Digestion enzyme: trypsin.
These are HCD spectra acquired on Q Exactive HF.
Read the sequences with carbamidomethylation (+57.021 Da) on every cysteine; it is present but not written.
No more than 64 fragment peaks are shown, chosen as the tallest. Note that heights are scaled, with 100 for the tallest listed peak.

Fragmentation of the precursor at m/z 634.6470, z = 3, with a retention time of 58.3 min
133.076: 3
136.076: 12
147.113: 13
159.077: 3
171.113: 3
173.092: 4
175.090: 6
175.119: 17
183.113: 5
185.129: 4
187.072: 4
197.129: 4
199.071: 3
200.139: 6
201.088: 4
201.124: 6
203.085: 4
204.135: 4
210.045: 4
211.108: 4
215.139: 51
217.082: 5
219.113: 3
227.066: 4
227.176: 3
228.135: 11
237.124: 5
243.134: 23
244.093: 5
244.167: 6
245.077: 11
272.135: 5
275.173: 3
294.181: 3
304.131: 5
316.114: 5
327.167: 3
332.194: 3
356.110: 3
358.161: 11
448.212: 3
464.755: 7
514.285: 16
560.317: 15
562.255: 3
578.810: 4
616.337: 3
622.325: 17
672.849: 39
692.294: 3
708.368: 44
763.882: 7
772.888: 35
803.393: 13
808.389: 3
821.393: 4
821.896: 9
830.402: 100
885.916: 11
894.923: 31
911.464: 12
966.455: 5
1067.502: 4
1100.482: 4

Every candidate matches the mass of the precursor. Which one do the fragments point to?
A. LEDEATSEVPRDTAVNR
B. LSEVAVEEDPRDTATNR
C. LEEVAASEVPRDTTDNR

Answer: A (LEDEATSEVPRDTAVNR). Series b and y, matched ions: 13 for A, 3 for B and 4 for C.

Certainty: confident, 99%
Annotation: int(AV) = 171.113 | int(AT) = 173.092 | y1 = 175.119 | int(VP) = 197.129 | int(SE-18) = 199.071 | int(EA) = 201.088 | a2 = 215.139 | int(SE) = 217.082 | int(ED-18) = 227.066 | b2 = 243.134 | int(ED) = 245.077 | y2-17 = 272.135 | int(DEA) = 316.114 | b3 = 358.161 | y8(2+) = 464.755 | y9(2+) = 514.285 | y5 = 560.317 | y10(2+) = 578.810 | y11(2+) = 622.325 | y12(2+) = 672.849 | y13(2+) = 708.368 | y14-18(2+) = 763.882 | y14(2+) = 772.888 | y15-18(2+) = 821.393 | y15-17(2+) = 821.896 | y15(2+) = 830.402 | y16-18(2+) = 885.916 | y16(2+) = 894.923 | y8-17 = 911.464